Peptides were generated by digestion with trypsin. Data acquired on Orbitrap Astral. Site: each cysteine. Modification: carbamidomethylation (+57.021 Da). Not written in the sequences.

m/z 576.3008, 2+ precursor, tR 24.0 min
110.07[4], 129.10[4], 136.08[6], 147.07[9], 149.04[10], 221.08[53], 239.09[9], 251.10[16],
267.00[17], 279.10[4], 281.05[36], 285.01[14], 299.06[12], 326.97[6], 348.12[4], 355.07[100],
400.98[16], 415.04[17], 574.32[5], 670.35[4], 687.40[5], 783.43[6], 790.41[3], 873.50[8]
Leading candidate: DYSVLLDQAK
Confidence in the match: probable
Chemical formula: C51H82N12O18
Calculated monoisotopic mass: 1150.5870 Da
Mass error: +0.0 ppm
Matched intensity: 14%
Bonds covered: 3 of 9
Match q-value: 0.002
Neutral mass: 1150.587 Da
Annotated peaks: 129.10: y1-18; 136.08: imm(Y); 251.10: a2; 279.10: b2; 348.12: b3-18; 574.32: y5; 687.40: y6; 873.50: y8